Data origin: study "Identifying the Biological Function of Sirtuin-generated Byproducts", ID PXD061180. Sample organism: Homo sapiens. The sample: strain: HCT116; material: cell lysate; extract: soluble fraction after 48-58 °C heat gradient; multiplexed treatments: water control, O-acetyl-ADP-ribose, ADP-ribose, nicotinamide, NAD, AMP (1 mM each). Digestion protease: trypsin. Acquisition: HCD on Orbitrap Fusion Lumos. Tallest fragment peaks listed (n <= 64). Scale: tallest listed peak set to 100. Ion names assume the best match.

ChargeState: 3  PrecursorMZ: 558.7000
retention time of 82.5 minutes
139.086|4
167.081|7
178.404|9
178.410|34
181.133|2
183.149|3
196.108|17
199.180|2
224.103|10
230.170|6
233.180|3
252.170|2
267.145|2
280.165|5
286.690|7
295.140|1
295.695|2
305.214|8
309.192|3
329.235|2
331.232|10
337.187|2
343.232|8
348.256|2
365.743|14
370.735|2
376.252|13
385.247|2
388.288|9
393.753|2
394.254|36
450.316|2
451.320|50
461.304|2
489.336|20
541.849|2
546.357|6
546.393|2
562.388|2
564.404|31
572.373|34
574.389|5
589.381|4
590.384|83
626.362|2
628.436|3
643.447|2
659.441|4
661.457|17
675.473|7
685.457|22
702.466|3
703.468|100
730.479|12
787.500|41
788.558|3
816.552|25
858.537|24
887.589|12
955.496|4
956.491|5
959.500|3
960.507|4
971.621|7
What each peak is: 451.320 (y1) | 564.404 (y2) | 661.457 (y3) | 331.232 (y3++) | 730.479 (y4) | 365.743 (y4++) | 787.500 (y5) | 394.254 (y5++) | 858.537 (y6) | 971.621 (y7) | 376.252 (b1) | 489.336 (b2) | 590.384 (b3) | 703.468 (b4) | 816.552 (b5) | 887.589 (b6) | 546.393 (y2-H2O) | 643.447 (y3-H2O) | 385.247 (y5-H2O++) | 572.373 (b3-H2O) | 685.457 (b4-H2O) | 348.256 (a1) | 562.388 (a3) | 675.473 (a4) | 788.558 (a5) | 139.086 (internal-S(-18.01)P-CO) | 167.081 (internal-S(-18.01)P) | 224.103 (internal-GS(-18.01)P) | 280.165 (internal-S(-18.01)PL) | 295.140 (internal-AGS(-18.01)P) | 337.187 (internal-GS(-18.01)PL) | 305.214 (intact tag)
Top hit: (+304.21)-ALTLIAGS(-18.01)PLK(+304.21)
Probability: 0.90
Modified residues: a TMTpro tag on the N-terminus, dehydration on S8 and a TMTpro tag on K11; Molecular formula: C66[13C]14H138N14[15N]4O19; Mass error: +2.7 ppm; Source protein: Cullin-associated NEDD8-dissociated protein 1 (CAND1, Q86VP6); Residues: 631-641; Precursor neutral mass: 1673.078 Da; Stretches of unproven order: none